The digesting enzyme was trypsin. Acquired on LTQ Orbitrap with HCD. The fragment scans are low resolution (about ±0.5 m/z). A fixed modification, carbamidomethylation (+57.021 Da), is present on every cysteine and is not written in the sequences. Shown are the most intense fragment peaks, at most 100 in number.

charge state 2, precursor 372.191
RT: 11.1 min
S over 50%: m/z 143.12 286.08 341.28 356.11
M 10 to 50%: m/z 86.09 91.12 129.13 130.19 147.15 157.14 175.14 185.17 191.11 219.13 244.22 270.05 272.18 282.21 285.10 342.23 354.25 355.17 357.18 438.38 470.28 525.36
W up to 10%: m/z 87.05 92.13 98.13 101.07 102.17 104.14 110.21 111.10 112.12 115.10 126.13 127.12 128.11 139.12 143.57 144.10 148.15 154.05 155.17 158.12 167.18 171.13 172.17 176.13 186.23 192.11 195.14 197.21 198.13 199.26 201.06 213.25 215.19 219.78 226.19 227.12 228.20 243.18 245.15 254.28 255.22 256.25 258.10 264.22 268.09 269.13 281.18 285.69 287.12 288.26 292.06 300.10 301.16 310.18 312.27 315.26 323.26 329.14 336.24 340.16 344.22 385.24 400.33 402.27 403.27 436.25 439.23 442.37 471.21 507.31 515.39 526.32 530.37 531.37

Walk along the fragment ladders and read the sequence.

Since the precursor at m/z 372.191 has charge 2+, its neutral mass is 742.367 Da.

y-ion series, C-terminus onward, starting at 19.018 (water plus a proton):
y1 147.15: +128.13 = K/Q
y2 244.22: +97.07 = P
y3 341.28: +97.06 = P
y4 438.38: +97.10 = P
y5 525.36: +86.98 = S
From the end of the y ladder to the whole peptide (MH+): 218.01 = maybe A + F, or A + M(+15.99), or M + S; order not shown

Reading, N- to C-terminus: <218.01>SPPP(K/Q) (unresolved stretches are given as masses).

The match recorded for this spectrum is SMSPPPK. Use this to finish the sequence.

218.01: SM, 218.073 by calculation
Calculated mass 742.368 Da; observed 742.367 Da.

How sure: very strong
Fragment annotation: 104.14 is M immonium | 129.13 is y1-H2O | 147.15 is y1 | 191.11 is a2 | 219.13 is b2 | 244.22 is y2 | 341.28 is y3 | 385.24 is b4-H2O | 438.38 is y4 | 439.23 is y4 isotope | 507.31 is y5-H2O | 525.36 is y5 | 526.32 is y5 isotope